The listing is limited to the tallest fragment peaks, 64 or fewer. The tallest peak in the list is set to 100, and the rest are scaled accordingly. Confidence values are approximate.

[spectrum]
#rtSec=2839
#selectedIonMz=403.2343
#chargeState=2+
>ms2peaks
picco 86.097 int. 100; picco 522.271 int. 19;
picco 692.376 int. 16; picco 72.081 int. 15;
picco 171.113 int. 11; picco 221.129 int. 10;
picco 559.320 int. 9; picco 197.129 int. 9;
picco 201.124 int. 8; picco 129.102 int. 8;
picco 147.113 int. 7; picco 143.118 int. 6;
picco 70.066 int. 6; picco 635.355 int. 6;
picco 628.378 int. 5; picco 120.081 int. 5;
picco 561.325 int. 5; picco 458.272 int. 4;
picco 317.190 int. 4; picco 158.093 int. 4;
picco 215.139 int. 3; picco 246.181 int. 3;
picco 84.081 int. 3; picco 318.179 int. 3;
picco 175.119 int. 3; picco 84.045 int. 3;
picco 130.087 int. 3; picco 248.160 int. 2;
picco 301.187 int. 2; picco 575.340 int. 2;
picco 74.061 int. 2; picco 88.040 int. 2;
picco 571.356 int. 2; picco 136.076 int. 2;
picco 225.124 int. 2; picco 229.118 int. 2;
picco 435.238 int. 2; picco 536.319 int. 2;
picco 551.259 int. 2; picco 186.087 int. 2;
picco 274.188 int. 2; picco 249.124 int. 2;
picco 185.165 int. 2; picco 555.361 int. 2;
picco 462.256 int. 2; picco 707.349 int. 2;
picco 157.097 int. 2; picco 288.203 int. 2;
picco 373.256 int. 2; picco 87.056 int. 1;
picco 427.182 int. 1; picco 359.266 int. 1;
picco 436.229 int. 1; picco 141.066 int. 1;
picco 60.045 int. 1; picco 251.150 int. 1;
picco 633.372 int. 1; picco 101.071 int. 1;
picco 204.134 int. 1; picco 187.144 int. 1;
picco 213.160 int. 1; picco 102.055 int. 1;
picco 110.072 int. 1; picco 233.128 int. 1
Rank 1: LGISM[+15.9949]IR (99%)
Elemental formula: C34H64N10O10S
Error: +1.6 ppm
Bond coverage: 6 of 6
Measured neutral mass: 804.454 Da
Stretches of unproven order: none
Peak identities: immonium L/I (86.097), y_4 (522.271), y_6 (692.376), b_2 (171.113), internal IS (201.124), a_2 (143.118), y_5 (635.355), y_6-CH4SO (628.378), y_4-CH4SO (458.272), y_1-NH3 (158.093), y_5++ (318.179), y_1 (175.119), y_5-CH4SO (571.356), y_3 (435.238), y_2 (288.203), immonium S (60.045)

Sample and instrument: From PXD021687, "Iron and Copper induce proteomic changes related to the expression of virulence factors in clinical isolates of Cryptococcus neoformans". In terms of species, the sample is from Cryptococcus neoformans VNI. Conditions of this sample: strain: clinical isolate 2807 (VNI); material: cytoplasmic protein extract of yeast cells; medium: minimal medium. The peptides come from proteins digested with trypsin. The mass spectrometer was Q Exactive HF.